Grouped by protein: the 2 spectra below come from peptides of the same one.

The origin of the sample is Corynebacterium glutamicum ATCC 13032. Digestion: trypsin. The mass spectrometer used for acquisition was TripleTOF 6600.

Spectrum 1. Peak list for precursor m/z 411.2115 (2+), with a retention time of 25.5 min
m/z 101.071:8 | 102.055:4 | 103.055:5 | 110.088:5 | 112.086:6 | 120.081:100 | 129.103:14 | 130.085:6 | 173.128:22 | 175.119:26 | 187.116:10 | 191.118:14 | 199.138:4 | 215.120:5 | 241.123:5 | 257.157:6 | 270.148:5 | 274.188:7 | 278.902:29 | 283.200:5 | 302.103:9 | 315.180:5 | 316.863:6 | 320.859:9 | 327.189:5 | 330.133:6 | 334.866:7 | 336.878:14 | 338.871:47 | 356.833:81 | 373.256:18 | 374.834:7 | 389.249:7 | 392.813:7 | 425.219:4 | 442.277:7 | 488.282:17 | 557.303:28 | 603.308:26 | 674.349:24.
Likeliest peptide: FADDVVR [0.99]
Fragment annotation:
175.119	y1
274.188	y2
373.256	y3
488.282	y4
603.308	y5
674.349	y6
257.157	y2-NH3
191.118	a2
112.086	R-NH3 immonium
120.081	F immonium

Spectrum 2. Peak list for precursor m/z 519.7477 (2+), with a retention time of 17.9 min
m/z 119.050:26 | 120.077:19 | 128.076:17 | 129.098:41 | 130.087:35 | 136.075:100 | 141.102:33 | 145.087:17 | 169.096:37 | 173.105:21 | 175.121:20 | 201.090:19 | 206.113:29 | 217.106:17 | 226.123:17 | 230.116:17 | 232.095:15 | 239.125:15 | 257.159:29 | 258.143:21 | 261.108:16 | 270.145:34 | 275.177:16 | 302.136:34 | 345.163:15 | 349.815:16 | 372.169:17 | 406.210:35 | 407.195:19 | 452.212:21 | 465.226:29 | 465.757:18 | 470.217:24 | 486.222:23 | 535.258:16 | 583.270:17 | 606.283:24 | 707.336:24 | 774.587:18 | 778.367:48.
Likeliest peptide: YPATAEMQK [0.99]
Fragment annotation:
275.177	y2
406.210	y3
535.258	y4
606.283	y5
707.336	y6
778.367	y7
130.087	y1-NH3
257.159	y2-H2O
258.143	y2-NH3
345.163	y6-H2O^2
270.145	int PAT
302.136	int TAE
136.075	Y immonium

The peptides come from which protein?
Aminoglycoside phosphotransferase domain-containing protein (Cgl1634, Q8NQ20).

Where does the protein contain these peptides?
YPATAEMQK (173-181), FADDVVR (396-402).

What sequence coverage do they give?
They cover 16 of 408 residues (4%).